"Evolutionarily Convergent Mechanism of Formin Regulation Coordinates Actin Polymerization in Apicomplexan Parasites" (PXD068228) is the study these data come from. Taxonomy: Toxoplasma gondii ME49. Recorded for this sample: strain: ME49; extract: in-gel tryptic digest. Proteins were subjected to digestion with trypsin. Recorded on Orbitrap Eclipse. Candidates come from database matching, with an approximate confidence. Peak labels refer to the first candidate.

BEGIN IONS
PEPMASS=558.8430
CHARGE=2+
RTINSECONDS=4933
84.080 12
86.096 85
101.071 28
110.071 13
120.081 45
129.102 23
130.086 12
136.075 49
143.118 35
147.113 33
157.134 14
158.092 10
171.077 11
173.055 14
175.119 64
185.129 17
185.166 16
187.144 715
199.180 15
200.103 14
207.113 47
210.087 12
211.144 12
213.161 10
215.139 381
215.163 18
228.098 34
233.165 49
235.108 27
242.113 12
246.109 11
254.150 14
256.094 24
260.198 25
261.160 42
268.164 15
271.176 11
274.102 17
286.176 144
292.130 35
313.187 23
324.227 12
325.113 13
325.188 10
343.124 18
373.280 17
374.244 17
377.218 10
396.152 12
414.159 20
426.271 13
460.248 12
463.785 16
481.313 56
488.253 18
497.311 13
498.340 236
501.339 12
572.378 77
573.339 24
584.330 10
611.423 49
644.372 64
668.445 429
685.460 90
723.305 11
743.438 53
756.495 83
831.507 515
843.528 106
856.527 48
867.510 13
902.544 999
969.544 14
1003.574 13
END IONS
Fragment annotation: 175.119 = y1, 498.340 = y4, 611.423 = y5, 668.445 = y6, 831.507 = y7, 902.544 = y8, 215.139 = b2, 286.176 = b3, 158.092 = y1-17, 271.176 = y2-17, 481.313 = y4-17, 268.164 = b3-18, 488.253 = b5-18, 187.144 = a2, 157.134 = internal LA-28, 185.129 = internal LA, 207.113 = internal AY-28, 211.144 = internal LP, 235.108 = internal AY, 292.130 = internal AYG, 324.227 = internal LPL, 86.096 = immonium L/I, 136.075 = immonium Y
Interpretation: TLAYGLPLIR
Assignment confidence: 99%
Formula: C53H89N13O13
Calculated monoisotopic mass: 1115.6703 Da
Precursor error: +1.0 ppm
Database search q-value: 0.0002
From protein: RNA helicase (TGME49_221660, S8GJH3)
Protein's organism: Toxoplasma gondii
Neutral mass: 1115.671 Da
Likely co-fragmented peptide: DGTSALAQLLK, charge 2, m/z 558.82; its peaks: 147.113 = y1, 173.055 = b2, 260.198 = y2, 274.102 = b3, 373.280 = y3, 501.339 = y4, 572.378 = y5, 685.460 = y6, 756.495 = y7, 843.528 = y8